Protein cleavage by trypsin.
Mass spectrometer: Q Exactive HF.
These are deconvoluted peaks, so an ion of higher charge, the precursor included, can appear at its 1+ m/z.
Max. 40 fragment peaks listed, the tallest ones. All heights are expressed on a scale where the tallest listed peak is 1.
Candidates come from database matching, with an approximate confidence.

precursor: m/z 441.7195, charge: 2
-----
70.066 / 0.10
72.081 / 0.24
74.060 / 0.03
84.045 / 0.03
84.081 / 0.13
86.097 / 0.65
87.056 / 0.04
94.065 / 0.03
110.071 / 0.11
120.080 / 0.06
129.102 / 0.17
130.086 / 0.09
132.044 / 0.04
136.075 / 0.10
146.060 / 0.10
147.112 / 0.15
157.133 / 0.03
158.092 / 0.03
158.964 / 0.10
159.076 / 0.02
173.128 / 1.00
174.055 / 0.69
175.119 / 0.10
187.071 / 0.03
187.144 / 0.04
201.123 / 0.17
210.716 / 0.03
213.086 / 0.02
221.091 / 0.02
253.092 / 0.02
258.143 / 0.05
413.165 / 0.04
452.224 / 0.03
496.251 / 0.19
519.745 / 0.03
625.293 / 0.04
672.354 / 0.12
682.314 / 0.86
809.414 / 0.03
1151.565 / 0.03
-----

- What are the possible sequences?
  #1 SLGESSFR (fairly high)

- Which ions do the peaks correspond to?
  84.045 immonium E-H2O, 86.097 immonium L/I, 120.080 immonium F, 158.092 y1-NH3, 159.076 GE-CO internal, 173.128 a2, 175.119 y1, 187.071 GE internal, 201.123 b2, 258.143 b3, 496.251 y4, 625.293 y5, 682.314 y6